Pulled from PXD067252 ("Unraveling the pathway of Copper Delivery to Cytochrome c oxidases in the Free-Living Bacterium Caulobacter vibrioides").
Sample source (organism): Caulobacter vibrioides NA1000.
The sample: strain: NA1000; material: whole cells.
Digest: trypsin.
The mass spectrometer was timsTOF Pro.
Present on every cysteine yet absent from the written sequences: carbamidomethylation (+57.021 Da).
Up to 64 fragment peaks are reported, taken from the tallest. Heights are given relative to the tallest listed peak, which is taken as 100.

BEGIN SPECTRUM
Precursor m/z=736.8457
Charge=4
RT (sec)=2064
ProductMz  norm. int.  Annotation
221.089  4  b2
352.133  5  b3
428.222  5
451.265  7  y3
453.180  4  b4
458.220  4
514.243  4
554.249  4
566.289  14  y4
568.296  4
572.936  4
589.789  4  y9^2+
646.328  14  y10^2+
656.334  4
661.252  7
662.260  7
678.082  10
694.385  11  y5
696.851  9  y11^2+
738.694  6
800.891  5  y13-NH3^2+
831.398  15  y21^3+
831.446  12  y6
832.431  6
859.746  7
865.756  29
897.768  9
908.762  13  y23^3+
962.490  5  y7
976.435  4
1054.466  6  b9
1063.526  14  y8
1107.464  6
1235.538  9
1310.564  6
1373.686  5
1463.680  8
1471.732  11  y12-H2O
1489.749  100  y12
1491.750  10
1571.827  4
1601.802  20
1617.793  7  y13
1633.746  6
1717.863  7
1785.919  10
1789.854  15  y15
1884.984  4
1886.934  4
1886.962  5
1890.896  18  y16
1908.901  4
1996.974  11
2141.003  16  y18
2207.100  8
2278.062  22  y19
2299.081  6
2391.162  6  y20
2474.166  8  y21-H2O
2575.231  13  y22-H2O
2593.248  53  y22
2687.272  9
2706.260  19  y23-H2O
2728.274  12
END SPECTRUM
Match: GYMTTIHSYTGDQPTLDTMHKDLYR 99%
Modifications: none
Chemical formula: C128H194N34O42S2
Theoretical neutral mass: 2943.3531 Da
Error: +0.2 ppm
Explained intensity: 62%
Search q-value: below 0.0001
Taxon: Caulobacter vibrioides
Precursor neutral mass: 2943.354 Da
Order not shown by the fragments: G1-Y2, S8-Y9, G11-D12, L23-R25